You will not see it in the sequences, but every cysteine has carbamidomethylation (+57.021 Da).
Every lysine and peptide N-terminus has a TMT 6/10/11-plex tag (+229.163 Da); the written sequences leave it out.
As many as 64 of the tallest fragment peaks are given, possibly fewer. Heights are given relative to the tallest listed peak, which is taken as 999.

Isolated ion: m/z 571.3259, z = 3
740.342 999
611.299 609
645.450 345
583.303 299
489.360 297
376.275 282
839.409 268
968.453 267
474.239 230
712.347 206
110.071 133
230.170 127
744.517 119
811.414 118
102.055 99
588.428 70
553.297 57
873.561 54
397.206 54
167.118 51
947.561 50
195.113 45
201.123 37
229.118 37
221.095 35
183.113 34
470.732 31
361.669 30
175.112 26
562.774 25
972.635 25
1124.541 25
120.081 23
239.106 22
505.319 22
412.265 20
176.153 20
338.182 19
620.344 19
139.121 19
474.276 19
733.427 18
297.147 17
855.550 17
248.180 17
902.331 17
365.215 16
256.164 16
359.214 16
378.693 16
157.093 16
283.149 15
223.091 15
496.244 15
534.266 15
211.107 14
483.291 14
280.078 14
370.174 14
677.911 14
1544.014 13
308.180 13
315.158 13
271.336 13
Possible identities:
  EDHEVEVGVLK, very high, 99%
Mods: only the fixed ones; Error: +0.0 ppm; Intensity explained: 85%; Bonds covered: 10 of 10; Protein: Protein ELYS (AHCTF1, Q8WYP5); Species: Homo sapiens
Peak assignments: imm. E at 102.055, imm. H at 110.071, internal EV-CO at 201.123, internal EV-H2O at 211.107, internal EV at 229.118, cleaved tag at 230.170, internal VGV at 256.164, b3-H2O++ at 297.147, b1+ at 359.214, b4-H2O++ at 361.669, y1+ at 376.275, b2+ at 474.239, y2+ at 489.360, b7++ at 534.266, b8++ at 562.774, a3+ at 583.303, y3+ at 588.428, b3+ at 611.299, y4+ at 645.450, a4+ at 712.347, b4+ at 740.342, y5+ at 744.517, a5+ at 811.414, b5+ at 839.409, y6-H2O+ at 855.550, y6+ at 873.561, b6+ at 968.453, y7+ at 972.635, b8+ at 1124.541

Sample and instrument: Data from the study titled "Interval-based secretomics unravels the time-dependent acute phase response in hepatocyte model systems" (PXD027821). The sample analysed here came from Homo sapiens. Experimental condition: material: secretome (cell culture supernatant). Proteolysis was carried out with trypsin. Instrument: Q Exactive.